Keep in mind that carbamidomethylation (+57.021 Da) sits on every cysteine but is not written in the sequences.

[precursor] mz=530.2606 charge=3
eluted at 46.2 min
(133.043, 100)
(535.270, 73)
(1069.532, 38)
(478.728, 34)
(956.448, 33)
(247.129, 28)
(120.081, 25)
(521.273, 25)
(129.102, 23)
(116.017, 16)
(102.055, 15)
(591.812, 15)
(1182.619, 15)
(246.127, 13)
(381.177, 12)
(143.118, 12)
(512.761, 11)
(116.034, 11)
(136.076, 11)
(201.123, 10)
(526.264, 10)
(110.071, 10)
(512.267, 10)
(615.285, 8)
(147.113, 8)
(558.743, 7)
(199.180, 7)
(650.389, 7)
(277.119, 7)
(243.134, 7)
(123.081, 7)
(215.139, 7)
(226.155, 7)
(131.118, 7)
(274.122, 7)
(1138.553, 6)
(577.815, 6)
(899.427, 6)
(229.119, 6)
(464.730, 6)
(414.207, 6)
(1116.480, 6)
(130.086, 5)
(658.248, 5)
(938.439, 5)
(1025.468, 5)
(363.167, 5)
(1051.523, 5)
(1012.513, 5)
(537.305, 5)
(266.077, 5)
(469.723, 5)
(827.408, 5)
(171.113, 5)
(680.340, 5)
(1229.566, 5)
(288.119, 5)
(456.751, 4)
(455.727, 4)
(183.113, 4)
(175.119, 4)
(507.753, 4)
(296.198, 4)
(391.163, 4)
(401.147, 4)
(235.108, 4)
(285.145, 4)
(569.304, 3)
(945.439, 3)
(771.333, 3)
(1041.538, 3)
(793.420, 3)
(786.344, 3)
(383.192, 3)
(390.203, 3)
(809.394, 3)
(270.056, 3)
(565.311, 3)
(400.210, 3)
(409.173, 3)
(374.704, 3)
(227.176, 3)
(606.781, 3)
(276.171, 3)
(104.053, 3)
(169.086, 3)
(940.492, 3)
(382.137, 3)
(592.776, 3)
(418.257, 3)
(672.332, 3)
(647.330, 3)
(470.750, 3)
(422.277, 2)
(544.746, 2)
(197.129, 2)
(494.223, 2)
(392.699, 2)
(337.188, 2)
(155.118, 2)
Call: GLKHEDFELLCLD (confidence 99%)
Mods: only the fixed ones; Chemical formula: C70H109N17O23S; Intensity explained: 54%; Bond coverage: 8 of 12; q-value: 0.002; Specificity: one end was not made by the enzyme; Order taken from the database: G1-L2, K3-E5, L12-D13
Assignments: imm E 102.055 | imm H 110.071 | y1-H2O+ 116.034 | imm F 120.081 | imm C(cam) 133.043 | a2+ 143.118 | b2+ 171.113 | y2-H2O+ 229.119 | y2+ 247.129 | HED internal 382.137 | FEL internal 390.203 | b7++ 414.207 | b4-H2O+ 418.257 | b8-H2O++ 469.723 | b8++ 478.728 | b9-H2O++ 526.264 | b9++ 535.270 | b5+ 565.311 | b10++ 591.812 | b6+ 680.340 | b7-H2O+ 809.394 | b7+ 827.408 | b8-H2O+ 938.439 | b8+ 956.448 | a9+ 1041.538 | b9-H2O+ 1051.523 | b9+ 1069.532 | b10+ 1182.619

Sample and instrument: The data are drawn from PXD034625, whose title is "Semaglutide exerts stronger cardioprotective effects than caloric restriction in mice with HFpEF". Sample source (organism): Mus musculus. Experimental condition: material: blood plasma. Digestion: trypsin. The fragments were produced by HCD.